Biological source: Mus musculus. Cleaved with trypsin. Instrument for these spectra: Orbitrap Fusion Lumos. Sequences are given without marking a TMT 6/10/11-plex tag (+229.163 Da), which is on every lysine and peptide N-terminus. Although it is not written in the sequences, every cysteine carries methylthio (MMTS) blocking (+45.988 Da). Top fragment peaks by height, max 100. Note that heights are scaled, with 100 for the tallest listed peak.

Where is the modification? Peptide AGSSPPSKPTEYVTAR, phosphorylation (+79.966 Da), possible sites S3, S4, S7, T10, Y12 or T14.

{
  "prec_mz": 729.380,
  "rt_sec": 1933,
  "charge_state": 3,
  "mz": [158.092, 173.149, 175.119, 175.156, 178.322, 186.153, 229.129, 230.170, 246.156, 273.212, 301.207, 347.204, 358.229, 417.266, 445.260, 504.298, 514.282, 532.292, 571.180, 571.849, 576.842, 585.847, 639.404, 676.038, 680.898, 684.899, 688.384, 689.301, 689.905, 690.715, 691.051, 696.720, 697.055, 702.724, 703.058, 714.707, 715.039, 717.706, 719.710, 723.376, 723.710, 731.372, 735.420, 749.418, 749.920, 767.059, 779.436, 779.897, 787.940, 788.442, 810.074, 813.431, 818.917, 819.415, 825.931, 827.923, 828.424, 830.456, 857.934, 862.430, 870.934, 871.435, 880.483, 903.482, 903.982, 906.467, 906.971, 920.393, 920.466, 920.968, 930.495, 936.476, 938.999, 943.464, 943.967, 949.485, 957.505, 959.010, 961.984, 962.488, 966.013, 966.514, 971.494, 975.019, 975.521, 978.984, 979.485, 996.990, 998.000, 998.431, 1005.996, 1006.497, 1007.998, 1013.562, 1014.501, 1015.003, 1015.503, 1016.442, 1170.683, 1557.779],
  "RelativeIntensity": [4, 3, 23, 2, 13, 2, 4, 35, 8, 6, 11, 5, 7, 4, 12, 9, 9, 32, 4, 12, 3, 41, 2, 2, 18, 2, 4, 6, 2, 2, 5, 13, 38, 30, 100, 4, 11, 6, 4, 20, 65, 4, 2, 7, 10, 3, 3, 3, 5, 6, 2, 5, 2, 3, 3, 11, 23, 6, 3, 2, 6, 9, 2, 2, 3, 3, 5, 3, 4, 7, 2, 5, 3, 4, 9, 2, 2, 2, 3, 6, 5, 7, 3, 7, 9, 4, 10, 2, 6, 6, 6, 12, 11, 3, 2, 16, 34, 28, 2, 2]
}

What is seen for b10(2+) at 684.899, y5 at 689.301 and b11(2+) at 749.418 fits Y12 and does not fit T10. With the modification on Y12 there is a fit to y3 at 347.204, b12(2+) at 870.934 and b13(2+) at 920.466; with it on T14 there is not. For b8(2+) at 585.847, b11(2+) at 749.418 and y8 at 1016.442, Y12 gives a match and placement on S7 gives none. The location is Y12: AGSSPPSKPTEY[Phospho]VTAR.

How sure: very strong, 99%
Peak annotations:
ion	m/z
y1-17	158.092
y1	175.119
y2-17	229.129
tag ion	230.170
y2	246.156
a1	273.212
b1	301.207
y3	347.204
b2	358.229
a3	417.266
b3	445.260
a4	504.298
b4-18	514.282
b4	532.292
int PTEY[Phospho]	571.180
b8-18(2+)	576.842
b8(2+)	585.847
int PPSK	639.404
b10(2+)	684.899
y5	689.301
p-98(3+)	696.720
p-18(3+)	723.376
p-17(3+)	723.710
b11(2+)	749.418
b11(2+) iso1	749.920
b7	813.431
y12-18(2+)	818.917
y12-17(2+)	819.415
y12(2+)	827.923
b12(2+)	870.934
y13(2+)	871.435
b13(2+)	920.466
b13(2+) iso1	920.968
y15(2+)	943.464
b14-18(2+)	961.984
b14-18(2+) iso1	962.488
b15-17(2+)	998.000
y8-18	998.431
y8	1016.442
b8	1170.683
y11	1557.779